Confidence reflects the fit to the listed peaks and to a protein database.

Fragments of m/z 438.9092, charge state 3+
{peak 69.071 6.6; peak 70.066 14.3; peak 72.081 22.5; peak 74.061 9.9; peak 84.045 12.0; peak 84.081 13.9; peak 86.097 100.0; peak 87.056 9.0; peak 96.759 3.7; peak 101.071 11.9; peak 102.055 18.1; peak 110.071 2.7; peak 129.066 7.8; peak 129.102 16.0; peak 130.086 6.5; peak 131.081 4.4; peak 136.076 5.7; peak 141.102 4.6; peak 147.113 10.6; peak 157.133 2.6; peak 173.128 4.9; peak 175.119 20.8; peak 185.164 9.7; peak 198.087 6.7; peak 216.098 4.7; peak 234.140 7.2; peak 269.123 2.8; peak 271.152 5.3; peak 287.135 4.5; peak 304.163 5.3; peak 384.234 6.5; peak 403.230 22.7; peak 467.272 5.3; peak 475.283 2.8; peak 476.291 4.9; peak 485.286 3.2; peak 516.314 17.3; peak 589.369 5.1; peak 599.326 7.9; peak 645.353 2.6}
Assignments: y1 = 175.12; y2 = 304.16; y3 = 403.23; y4 = 516.31; y5 = 645.35; b2 = 271.15; b3 = 384.23; b4 = 485.29; b5 = 599.33; y2-17 = 287.14; b4-18 = 467.27; b4-18^2 = 234.14; int TN-18 = 198.09; int TN = 216.10; V immonium = 72.08; T immonium = 74.06; E-18 immonium = 84.05; L/I immonium = 86.10; N immonium = 87.06; E immonium = 102.06
Possible peptides:
  RNITNAEIVER (99%)
PTMs: none
Molecular formula: C54H95N19O19
Error: +0.5 ppm
Matched intensity: 67%
Bond coverage: 9 of 10
Residues the ladder does not order: R1-N2

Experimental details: The specimen is from Trichoplax sp. H2. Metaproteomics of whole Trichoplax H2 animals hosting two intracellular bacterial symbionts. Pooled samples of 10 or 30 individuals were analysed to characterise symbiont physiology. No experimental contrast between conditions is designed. Sample details: material: whole animals. The protein sample was treated with trypsin for digestion. The instrument was Q Exactive, and the fragmentation method was HCD.